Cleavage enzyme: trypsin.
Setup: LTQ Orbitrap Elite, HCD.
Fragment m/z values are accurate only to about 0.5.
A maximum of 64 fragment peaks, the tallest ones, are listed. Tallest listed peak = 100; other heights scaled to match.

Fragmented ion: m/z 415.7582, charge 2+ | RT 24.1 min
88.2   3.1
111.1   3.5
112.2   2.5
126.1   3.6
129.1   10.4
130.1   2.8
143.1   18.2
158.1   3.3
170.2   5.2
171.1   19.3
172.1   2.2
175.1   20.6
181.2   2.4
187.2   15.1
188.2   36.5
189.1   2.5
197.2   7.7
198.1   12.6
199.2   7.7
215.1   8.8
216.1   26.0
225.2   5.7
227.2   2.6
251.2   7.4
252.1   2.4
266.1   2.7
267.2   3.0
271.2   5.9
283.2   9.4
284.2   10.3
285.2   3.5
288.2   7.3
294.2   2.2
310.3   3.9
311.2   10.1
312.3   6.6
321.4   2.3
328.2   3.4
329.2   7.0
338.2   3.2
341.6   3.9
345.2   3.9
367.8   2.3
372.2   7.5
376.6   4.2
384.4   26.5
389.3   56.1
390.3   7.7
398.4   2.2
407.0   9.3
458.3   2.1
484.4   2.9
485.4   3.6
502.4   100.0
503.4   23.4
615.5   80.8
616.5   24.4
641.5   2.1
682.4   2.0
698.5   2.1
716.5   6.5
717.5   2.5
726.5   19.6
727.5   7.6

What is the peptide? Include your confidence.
{"NTLITLR": "almost certain"}

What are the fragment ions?
y1-NH3 at 158.1, y1 at 175.1, a2 at 188.2, b2-H2O at 198.1, b2 at 216.1, y2-NH3 at 271.2, y2 at 288.2, b3-H2O at 311.2, b3 at 329.2, y3-NH3 at 372.2, y3 at 389.3, y3 13C at 390.3, precursor-H2O++ at 407.0, y4-H2O at 484.4, y4-NH3 at 485.4, y4 at 502.4, y4 13C at 503.4, y5 at 615.5, y5 13C at 616.5, y6-H2O at 698.5, y6 at 716.5, y6 13C at 717.5

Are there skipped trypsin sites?
None were missed.

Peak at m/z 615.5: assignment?
You are looking at y5 at m/z 615.5, which corresponds to the last 5 residues (LITLR), charge 1+.

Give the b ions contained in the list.
b2 and b3.